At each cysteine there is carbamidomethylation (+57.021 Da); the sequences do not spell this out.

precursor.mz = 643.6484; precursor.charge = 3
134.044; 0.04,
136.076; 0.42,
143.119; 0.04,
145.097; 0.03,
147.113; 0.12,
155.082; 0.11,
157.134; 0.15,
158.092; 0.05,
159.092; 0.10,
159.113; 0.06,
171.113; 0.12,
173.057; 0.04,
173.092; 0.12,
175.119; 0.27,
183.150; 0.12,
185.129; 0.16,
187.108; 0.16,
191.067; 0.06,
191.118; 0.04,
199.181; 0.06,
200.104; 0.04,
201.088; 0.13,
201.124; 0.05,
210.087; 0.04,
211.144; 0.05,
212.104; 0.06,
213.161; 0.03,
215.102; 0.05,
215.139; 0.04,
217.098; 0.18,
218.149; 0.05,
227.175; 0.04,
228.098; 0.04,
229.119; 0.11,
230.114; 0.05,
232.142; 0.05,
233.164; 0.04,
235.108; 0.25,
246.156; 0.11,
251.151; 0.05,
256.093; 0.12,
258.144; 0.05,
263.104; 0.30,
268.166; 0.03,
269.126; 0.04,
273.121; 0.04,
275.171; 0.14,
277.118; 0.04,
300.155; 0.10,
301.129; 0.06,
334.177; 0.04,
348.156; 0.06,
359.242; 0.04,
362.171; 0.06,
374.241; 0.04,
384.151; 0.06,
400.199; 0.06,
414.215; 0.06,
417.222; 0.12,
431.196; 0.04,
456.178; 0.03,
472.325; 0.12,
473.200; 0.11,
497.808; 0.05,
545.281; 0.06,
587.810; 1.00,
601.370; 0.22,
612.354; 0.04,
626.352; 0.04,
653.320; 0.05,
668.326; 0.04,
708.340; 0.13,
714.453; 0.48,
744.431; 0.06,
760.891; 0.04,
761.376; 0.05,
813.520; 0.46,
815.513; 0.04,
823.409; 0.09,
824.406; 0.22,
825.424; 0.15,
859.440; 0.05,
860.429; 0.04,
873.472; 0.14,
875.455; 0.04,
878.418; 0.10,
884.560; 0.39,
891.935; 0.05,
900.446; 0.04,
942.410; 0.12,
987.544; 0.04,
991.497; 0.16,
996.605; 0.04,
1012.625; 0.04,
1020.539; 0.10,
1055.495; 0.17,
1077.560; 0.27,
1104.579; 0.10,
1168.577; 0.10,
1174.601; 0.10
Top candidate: FDVVYHLLSM[Oxidation]YQNQR - firm, 99%
PTMs: oxidation on M10 | Molecular formula: C87H129N23O25S | Monoisotopic mass: 1927.9251 Da | Error: -0.9 ppm | Cleavages seen: 10 of 14 | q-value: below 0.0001 | Organism: Paracoccus denitrificans | Precursor neutral mass: 1927.923 Da | Order not shown by the fragments: F1-D2, V4-Y5, S9-M10, N13-Q14
Labelled peaks:
136.076 → imm. Y
158.092 → y1-NH3
175.119 → y1
235.108 → a2
263.104 → b2
334.177 → a3
362.171 → b3
400.199 → y3-NH3
414.215 → YHL internal
417.222 → y3
545.281 → y4
653.320 → y10++
708.340 → y5
878.418 → y7-CH4SO
942.410 → y7
987.544 → b8
991.497 → y8-CH4SO
1055.495 → y8
1104.579 → y9-CH4SO
1168.577 → y9

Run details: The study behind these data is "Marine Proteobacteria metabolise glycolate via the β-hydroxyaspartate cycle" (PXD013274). Taxonomy: Paracoccus denitrificans PD1222. The sample: strain: PD1222; material: cells; time: mid-exponential phase; extract: SDS lysate, tryptic peptides (SP3). Proteins were proteolysed with trypsin. Run on Q Exactive.